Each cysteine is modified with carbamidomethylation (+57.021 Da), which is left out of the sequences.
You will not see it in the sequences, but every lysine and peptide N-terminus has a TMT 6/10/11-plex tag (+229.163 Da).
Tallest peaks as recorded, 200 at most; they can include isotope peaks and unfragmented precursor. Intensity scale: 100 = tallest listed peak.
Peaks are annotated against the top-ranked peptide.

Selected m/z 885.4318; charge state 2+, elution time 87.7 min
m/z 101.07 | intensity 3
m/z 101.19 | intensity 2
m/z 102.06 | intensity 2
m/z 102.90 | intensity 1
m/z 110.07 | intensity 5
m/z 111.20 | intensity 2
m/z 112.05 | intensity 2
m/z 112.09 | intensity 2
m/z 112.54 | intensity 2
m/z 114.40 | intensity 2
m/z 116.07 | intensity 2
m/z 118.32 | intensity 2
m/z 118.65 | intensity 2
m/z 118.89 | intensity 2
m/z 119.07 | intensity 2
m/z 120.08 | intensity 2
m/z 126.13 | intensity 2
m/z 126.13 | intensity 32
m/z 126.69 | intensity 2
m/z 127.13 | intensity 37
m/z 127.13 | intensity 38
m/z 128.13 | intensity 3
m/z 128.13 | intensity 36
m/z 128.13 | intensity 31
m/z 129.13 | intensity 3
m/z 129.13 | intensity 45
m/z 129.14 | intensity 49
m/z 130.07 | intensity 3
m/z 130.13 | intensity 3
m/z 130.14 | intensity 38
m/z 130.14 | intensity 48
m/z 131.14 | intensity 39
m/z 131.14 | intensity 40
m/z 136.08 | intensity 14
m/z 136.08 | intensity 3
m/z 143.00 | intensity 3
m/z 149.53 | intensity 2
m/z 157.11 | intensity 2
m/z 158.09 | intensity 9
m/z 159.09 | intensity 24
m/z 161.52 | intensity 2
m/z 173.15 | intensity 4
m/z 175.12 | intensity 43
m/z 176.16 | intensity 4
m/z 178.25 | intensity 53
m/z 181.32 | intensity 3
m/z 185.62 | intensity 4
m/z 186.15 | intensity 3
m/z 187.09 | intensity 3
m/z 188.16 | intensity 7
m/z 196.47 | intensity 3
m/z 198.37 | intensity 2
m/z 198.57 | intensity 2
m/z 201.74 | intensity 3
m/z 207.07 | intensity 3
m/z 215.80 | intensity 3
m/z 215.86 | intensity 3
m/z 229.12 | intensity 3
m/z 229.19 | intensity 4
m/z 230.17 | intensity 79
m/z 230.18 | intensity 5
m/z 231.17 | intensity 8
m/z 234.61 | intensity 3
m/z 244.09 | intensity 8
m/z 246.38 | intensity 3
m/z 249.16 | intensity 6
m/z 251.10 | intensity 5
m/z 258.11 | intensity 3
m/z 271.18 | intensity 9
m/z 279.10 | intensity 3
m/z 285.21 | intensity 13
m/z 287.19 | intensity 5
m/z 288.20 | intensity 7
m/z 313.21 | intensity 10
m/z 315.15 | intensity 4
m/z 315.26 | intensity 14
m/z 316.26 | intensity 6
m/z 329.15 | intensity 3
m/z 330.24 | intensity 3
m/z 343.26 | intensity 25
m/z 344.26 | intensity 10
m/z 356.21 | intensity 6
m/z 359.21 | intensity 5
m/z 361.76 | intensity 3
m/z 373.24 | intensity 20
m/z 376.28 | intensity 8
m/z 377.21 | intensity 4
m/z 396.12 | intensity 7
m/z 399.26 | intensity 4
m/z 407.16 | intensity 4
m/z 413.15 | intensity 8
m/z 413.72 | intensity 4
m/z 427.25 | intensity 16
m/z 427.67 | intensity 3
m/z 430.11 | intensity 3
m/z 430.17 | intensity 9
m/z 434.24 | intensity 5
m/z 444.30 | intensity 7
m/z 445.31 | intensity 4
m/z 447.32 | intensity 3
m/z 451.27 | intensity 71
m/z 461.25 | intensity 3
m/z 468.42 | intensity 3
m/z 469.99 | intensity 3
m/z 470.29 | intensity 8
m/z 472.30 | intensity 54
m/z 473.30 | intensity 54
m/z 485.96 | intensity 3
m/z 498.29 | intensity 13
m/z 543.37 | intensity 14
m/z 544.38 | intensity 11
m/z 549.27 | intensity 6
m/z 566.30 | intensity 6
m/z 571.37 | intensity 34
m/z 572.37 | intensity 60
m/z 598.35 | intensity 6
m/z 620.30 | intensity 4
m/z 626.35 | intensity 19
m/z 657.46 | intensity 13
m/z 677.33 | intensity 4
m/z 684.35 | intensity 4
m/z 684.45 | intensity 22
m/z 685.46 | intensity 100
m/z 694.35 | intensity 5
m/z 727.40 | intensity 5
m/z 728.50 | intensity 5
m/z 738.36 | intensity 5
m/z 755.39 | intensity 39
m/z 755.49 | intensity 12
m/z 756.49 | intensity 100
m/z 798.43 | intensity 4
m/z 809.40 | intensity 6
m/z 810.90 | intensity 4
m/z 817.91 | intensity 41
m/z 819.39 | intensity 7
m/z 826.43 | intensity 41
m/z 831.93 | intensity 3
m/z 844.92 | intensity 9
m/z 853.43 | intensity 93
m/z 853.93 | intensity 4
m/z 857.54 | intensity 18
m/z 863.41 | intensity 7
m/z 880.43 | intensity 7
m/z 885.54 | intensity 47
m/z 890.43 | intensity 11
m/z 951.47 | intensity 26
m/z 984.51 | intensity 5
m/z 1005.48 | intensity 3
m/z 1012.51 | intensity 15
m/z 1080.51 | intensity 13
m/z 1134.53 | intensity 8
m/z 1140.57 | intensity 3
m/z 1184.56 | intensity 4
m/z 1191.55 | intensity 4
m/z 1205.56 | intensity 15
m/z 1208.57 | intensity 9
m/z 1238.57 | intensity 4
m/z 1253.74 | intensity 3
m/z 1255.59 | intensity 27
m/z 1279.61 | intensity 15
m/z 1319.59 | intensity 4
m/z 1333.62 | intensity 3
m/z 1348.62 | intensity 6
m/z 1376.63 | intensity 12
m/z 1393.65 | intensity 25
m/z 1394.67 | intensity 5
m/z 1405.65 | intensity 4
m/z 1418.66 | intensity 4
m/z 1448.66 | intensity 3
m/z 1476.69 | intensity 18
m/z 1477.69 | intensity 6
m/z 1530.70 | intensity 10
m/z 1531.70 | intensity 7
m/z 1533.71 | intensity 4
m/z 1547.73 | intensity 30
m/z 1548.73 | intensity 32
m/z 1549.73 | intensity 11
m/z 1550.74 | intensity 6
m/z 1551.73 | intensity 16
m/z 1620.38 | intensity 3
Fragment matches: 175.12 [y1 +R]; 288.20 [y2 +L]; 451.27 [y3 +Y]; 566.30 [y4 +D]; 694.35 [y5 +Q]; 880.43 [y6 +W]; 951.47 [y7 +A]; 1080.51 [y8 +E]; 1208.57 [y9 +Q]; 1279.61 [y10 +A]; 1393.65 [y11 +N]; 377.21 [b1 +M[+15.9949]]; 819.39 [b5]; 890.43 [b6 +A]; 1319.59 [b9 +WQD]; 157.11 [y1-H2O]; 158.09 [y1-NH3]; 271.18 [y2-NH3]; 434.24 [y3-NH3]; 549.27 [y4-NH3]; 677.33 [y5-NH3]; 863.41 [y6-NH3]; 1191.55 [y9-NH3]; 1376.63 [y11-NH3]; 427.25 [b2-CH4SO]; 498.29 [b3-CH4SO]; 626.35 [b4-CH4SO]; 755.39 [b5-CH4SO]; 826.43 [b6-CH4SO]; 1012.51 [b7-CH4SO]; 1140.57 [b8-CH4SO]; 1255.59 [b9-CH4SO]; 1418.66 [b10-CH4SO]; 853.43 [p-CH4SO²⁺]; 329.15 [int. AQE]; 407.16 [int. QDY]; 430.17 [int. WQD]; 101.07 [imm Q]; 102.06 [imm E]; 112.09 [imm R-NH3]; 136.08 [imm Y]; 159.09 [imm W]; 230.17 [whole tag]; 126.13 [reporter ion]; 126.13 [reporter ion]; 127.13 [reporter ion]; 127.13 [reporter ion]; 128.13 [reporter ion]; 128.13 [reporter ion]; 128.13 [reporter ion]; 129.13 [reporter ion]; 129.13 [reporter ion]; 129.14 [reporter ion]; 130.13 [reporter ion]; 130.14 [reporter ion]; 130.14 [reporter ion]; 131.14 [reporter ion]; 131.14 [reporter ion]; 231.17 [whole tag 13C]; 853.93 [p-CH4SO²⁺ 13C]; 1394.67 [y11 13C]
Suggested sequence: M[+15.9949]NAQEAWQDYLR
Probability: 99%
Also possible: none close
Theoretical neutral mass: 1768.8406 Da
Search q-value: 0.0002
Organism: Desulfitobacterium hafniense

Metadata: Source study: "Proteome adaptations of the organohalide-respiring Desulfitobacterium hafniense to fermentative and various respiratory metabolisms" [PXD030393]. Sample species: Desulfitobacterium hafniense DCB-2. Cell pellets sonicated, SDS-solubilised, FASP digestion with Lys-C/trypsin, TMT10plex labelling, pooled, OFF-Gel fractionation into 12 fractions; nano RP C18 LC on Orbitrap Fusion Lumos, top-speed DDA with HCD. Recorded for this sample: strain: DCB-2; material: cells; extract: OFF-Gel peptide fraction; fraction: 02. Digestion: trypsin. The instrument in this experiment was Orbitrap Fusion Lumos; ions were fragmented by HCD.